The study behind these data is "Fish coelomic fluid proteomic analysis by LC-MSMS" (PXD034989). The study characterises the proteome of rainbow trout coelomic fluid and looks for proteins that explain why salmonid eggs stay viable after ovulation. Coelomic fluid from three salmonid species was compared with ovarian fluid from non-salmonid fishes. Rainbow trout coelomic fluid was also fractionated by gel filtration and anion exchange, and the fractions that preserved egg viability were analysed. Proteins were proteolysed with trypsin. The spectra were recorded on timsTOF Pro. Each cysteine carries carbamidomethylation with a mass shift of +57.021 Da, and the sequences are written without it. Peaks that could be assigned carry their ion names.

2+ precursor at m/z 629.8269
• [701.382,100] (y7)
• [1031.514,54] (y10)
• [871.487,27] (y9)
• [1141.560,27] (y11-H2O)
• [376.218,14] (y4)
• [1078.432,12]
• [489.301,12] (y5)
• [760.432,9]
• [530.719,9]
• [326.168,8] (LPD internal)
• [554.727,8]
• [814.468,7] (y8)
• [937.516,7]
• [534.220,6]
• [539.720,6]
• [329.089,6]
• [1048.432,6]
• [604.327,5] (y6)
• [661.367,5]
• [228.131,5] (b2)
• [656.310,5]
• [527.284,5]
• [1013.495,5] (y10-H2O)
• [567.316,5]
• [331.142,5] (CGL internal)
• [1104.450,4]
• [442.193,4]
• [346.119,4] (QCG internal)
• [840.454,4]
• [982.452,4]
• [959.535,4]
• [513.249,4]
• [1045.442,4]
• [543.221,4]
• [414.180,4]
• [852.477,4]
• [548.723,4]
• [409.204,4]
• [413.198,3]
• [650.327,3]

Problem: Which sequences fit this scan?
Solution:
1. VQCGLPDITGAK - secure, 99%

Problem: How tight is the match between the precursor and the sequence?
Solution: Calculated m/z: 629.8266; error: +0.4 ppm.

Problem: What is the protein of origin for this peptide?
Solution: Zona pellucida sperm-binding protein 4 (A0A8C7SP65, Oncorhynchus mykiss), residues 693 to 704 (not unique: other genes encoding it, 2).